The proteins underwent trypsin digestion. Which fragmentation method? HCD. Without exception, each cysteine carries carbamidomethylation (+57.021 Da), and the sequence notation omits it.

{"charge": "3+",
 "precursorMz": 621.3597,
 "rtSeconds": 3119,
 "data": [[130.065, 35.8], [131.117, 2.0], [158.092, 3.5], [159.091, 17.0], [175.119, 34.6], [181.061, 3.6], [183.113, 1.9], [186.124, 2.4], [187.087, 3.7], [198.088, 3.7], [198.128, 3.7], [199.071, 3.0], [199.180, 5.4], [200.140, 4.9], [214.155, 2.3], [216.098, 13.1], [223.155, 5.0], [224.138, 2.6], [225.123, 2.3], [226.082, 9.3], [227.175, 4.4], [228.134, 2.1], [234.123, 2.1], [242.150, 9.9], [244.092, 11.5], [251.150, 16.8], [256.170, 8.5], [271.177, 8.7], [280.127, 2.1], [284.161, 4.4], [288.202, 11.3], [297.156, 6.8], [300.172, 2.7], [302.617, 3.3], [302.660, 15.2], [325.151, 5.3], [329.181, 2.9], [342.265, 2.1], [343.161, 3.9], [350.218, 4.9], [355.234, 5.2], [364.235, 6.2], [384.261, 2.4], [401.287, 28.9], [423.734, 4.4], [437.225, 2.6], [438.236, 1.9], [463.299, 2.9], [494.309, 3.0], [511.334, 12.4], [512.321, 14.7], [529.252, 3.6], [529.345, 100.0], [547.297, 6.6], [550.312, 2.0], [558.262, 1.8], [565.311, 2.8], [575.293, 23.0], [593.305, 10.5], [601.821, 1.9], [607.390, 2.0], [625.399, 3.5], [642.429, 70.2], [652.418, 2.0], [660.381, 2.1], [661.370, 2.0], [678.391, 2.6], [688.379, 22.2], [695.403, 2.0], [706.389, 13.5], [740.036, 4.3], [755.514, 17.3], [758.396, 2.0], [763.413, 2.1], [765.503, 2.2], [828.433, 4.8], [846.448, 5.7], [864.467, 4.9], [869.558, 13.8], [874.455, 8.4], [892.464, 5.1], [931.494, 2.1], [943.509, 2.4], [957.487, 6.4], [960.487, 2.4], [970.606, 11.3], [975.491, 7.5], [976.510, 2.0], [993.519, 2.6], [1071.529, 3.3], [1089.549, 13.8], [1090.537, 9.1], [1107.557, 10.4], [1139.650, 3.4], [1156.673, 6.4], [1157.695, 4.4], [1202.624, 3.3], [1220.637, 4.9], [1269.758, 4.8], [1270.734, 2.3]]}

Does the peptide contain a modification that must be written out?
No, none.

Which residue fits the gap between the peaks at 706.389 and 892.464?
Here the gap is 186.075, a match for tryptophan (W) with its residue mass of 186.079.

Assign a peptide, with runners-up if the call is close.
ENVLHLWTNLLQLLR (prob. 99%)

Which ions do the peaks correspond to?
ion	m/z
y4+	529.345
y5+	642.429
y1+	175.119
y3+	401.287
b5-H2O+	575.293
b6-H2O+	688.379
y6+	755.514
Imm-W	159.091
internal LH	251.150
y4-NH3+	512.321
y7+	869.558
b9-H2O+	1089.549
b6+	706.389
a2+	216.098
y4-H2O+	511.334
b2+	244.092
y2+	288.202
y8+	970.606
b5+	593.305
b9+	1107.557
internal LQ	242.150
b2-H2O+	226.082
b9-NH3+	1090.537
y2-NH3+	271.177
b7-H2O+	874.455
b5++	297.156
y9+	1156.673
internal LHL	364.235
internal LL-CO	199.180
b3-H2O+	325.151
internal LLQ	355.234
b7+	892.464
internal LH-CO	223.155
internal NL-CO	200.140
b10+	1220.637
a7+	864.467
internal VLH	350.218
y10+	1269.758
internal LL	227.175
b3+	343.161
y5-NH3+	625.399
y1-NH3+	158.092
y9-NH3+	1139.650
b10-H2O+	1202.624
internal VLHL	463.299
internal TNL	329.181
a5+	565.311
internal LW	300.172
b8+	993.519
a6+	678.391
y3-NH3+	384.261
internal LQ-CO	214.155
internal NL	228.134
y11-NH3++	695.403
internal LHLW	550.312
b4-H2O+	438.236
b10-H2O++	601.821

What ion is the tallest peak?
Ion: y4+. m/z: 529.345. Corresponds to the last 4 residues (QLLR), charge 1+.